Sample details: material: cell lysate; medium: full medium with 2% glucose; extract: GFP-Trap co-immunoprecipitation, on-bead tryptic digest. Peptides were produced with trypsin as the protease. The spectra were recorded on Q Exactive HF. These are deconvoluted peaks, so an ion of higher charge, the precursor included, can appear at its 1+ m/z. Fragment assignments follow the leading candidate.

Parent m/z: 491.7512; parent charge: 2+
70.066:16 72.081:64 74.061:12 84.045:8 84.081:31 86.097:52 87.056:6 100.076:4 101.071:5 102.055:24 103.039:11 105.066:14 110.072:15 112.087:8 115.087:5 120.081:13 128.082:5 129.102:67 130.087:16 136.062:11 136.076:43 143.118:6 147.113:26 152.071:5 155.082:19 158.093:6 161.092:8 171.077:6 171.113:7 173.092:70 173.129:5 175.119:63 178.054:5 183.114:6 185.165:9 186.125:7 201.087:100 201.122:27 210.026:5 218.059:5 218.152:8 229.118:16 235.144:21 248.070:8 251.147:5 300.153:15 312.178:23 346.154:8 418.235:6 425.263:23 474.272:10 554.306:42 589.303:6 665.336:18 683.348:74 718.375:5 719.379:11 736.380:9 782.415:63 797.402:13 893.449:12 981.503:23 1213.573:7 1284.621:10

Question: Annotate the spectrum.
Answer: 175.12 is y1, 312.18 is y2, 425.26 is y3, 554.31 is y4, 683.35 is y5, 782.42 is y6, 201.09 is b2, 300.15 is b3, 158.09 is y1-NH3, 665.34 is y5-H2O, 893.45 is y7-H2O, 173.09 is a2, 201.12 is int EV-CO, 229.12 is int EV, 72.08 is V immonium, 84.05 is E-H2O immonium, 86.10 is L/I immonium, 102.06 is E immonium, 110.07 is H immonium, 112.09 is R-NH3 immonium

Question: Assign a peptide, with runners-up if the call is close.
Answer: AEVEELHR
Est. probability: 99%

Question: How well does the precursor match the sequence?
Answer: The calculated m/z equals 491.7513; accordingly, the error equals -0.1 ppm.

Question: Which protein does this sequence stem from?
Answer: ATP-dependent permease PDR12 (PDR12, Q02785, Saccharomyces cerevisiae), residues 1129 to 1136.

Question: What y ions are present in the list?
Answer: y1, y2, y3, y4, y5 and y6.

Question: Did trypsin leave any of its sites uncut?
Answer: None present.